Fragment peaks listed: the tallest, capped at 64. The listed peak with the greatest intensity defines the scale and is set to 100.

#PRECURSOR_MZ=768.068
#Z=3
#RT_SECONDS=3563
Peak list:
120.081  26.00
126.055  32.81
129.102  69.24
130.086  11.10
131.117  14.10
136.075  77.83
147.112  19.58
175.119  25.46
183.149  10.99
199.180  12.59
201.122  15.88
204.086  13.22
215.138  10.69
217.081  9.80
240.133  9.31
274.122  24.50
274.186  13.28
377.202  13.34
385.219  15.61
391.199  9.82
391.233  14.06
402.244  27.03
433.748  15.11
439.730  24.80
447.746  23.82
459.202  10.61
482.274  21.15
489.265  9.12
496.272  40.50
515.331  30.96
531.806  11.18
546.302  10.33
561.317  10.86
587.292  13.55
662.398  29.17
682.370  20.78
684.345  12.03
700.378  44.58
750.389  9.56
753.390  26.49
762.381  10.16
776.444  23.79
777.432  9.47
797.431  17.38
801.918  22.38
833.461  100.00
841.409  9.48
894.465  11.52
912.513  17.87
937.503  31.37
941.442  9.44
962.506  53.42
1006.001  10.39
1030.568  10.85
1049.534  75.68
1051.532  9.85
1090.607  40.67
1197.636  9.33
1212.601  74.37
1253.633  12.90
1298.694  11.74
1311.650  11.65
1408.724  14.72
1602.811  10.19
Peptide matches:
#1 IC[+57.0215]GQKLPPPVYSEGNFIQVR (0.65)
#2 LC[+57.0215]GQKLPPPVYSEGNFIQVR (0.25)
I/L variants: identical fragment masses.
Explained peaks for the leading candidate:
  833.46 y(7)+
  136.08 imm(Y)
  1049.53 y(9)+
  1212.60 y(10)+
  962.51 y(8)+
  700.38 b(6)+
  1090.61 b(10)+
  496.27 b(9)++
  515.33 y(4)+
  662.40 y(5)+
  402.24 y(3)+
  753.39 y(13)++
  120.08 imm(F)
  175.12 y(1)+
  274.12 b(2)+
  447.75 b(8)++
  776.44 y(6)+
  801.92 y(14)++
  682.37 b(6)-H2O+
  797.43 b(7)+
  385.22 y(3)-NH3+
  1408.72 y(12)+
  391.23 internal PPPV
  587.29 b(5)+
  274.19 y(2)+
  1311.65 y(11)+
  459.20 b(4)+
  1006.00 b(18)-H2O++
  1602.81 y(14)+
  217.08 internal SE

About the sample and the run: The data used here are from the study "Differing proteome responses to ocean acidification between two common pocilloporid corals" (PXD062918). Source organism: Stylophora pistillata. The study asks how two pocilloporid corals, Stylophora pistillata and Pocillopora damicornis, adjust their proteomes to ocean acidification. Colonies were kept for about two months in seawater at control (~480 ppm), moderate (~940 ppm) or high (~2800 ppm) pCO2, and whole-body tissue was analysed by label-free quantitative proteomics with three or more replicates per species and treatment. The protease here was trypsin. Note that fragmentation was by HCD.